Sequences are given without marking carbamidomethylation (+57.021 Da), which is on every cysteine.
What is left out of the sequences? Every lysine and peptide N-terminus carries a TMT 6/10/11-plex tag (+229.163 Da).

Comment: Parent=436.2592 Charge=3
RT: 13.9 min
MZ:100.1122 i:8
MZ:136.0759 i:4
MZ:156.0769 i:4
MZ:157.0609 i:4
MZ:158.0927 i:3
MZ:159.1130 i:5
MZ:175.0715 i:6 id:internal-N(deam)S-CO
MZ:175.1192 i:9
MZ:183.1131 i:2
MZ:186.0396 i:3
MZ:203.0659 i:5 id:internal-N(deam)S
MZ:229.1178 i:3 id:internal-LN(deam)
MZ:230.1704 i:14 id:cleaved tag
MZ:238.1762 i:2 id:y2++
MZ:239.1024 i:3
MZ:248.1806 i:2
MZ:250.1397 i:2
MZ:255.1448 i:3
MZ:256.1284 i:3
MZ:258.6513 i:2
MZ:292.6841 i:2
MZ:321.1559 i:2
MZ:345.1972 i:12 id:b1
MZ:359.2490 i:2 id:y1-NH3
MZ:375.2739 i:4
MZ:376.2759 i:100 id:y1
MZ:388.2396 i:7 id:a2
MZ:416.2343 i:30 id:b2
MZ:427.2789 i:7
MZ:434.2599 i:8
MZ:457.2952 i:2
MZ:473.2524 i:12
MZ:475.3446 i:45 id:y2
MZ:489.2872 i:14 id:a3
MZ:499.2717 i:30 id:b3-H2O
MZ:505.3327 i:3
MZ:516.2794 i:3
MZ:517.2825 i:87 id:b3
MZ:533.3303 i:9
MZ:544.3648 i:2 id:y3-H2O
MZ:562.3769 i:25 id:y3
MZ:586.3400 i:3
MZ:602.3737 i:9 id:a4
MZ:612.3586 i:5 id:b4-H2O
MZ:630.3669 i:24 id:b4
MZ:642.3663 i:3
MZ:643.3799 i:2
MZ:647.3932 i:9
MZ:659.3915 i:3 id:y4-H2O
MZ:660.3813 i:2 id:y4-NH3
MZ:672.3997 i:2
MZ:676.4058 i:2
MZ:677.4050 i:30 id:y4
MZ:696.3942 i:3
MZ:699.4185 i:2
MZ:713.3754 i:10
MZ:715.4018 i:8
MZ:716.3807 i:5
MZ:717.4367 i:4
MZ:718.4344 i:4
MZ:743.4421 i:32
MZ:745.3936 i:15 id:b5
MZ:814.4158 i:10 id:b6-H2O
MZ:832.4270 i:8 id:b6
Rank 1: DATLN(deam)SVK
Match confidence: 99%
Intensity explained: 71%
Bond coverage: 7 of 7
Source protein: Uncharacterized protein (CHLRE_10g463370v5, A0A2K3DC16)
Taxon: Chlamydomonas reinhardtii
Order not fixed by the main ion series: none

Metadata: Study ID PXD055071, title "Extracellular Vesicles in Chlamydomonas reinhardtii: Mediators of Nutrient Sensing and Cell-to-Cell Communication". Organism: Chlamydomonas reinhardtii. Recorded for this sample: material: extracellular vesicles from culture medium. Digestion protease: trypsin. Which instrument and fragmentation? Orbitrap Fusion and HCD.